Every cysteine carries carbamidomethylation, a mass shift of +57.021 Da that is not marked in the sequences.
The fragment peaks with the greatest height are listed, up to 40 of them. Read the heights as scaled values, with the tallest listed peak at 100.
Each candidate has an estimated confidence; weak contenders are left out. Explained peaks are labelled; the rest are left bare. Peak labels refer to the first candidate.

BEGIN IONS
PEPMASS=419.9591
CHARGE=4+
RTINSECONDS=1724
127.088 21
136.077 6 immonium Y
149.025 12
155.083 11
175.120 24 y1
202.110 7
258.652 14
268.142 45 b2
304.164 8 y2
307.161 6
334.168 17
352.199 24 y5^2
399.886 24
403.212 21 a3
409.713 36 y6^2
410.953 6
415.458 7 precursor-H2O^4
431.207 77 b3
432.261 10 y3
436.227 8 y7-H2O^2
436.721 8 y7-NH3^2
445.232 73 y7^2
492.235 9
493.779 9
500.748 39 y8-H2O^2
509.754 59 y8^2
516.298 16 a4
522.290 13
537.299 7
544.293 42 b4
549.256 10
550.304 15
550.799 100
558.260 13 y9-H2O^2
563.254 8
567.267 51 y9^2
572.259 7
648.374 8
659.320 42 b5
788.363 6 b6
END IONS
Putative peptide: (pyro)-QRYLDEADRDKER
Est. probability: 99%
Elemental formula: C69H109N23O26
Protein: High mobility group protein 20A (HMG20A, Q9NP66)
Measured neutral mass: 1675.807 Da
Order not fixed by the main ion series: Q1-R2, R9-D10

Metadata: The biological source of the sample is Homo sapiens. Peptides were produced with trypsin as the protease. The spectra were recorded with HCD fragmentation.